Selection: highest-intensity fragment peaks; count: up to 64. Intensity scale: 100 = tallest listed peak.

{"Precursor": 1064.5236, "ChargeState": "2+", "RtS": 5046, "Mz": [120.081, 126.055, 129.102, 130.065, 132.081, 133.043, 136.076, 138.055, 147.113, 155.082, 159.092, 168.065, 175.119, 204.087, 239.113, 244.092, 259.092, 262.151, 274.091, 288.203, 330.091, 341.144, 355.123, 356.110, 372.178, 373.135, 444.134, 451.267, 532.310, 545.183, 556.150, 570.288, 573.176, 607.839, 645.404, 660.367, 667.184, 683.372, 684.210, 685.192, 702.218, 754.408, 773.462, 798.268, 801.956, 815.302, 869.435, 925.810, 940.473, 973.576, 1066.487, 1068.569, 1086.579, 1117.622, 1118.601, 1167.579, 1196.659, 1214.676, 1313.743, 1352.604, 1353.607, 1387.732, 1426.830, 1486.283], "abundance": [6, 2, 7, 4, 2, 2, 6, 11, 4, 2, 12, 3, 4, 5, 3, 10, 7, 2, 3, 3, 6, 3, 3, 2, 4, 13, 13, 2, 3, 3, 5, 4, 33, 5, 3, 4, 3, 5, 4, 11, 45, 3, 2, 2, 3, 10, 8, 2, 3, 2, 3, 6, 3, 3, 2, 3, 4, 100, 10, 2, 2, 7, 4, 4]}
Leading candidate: C[Pyro-carbamidomethyl]WNEELVPGSSIQIADAKK
Assignment confidence: 0.75
Also possible: nothing close
Neutral mass: 2127.033 Da
What each peak is:
129.102,y1-18
147.113,y1
155.082,internal PG
159.092,imm. W
244.092,internal NE
259.092,internal EE
330.091,b2
355.123,internal NEE-18
372.178,internal EEL
373.135,internal NEE
444.134,b3
532.310,y5
545.183,a4
556.150,b4-17
570.288,internal PGSSIQ
573.176,b4
607.839,y12^2
684.210,b5-18
685.192,b5-17
702.218,b5
815.302,b6
973.576,y9
1117.622,y11
1196.659,y12-18
1214.676,y12
1313.743,y13
1426.830,y14

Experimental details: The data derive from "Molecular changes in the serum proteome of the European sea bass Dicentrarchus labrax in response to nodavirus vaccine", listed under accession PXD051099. Sample origin: Dicentrarchus labrax. Conditions of this sample: material: blood serum. The proteins had been digested by trypsin. The data come from Orbitrap Exploris 480.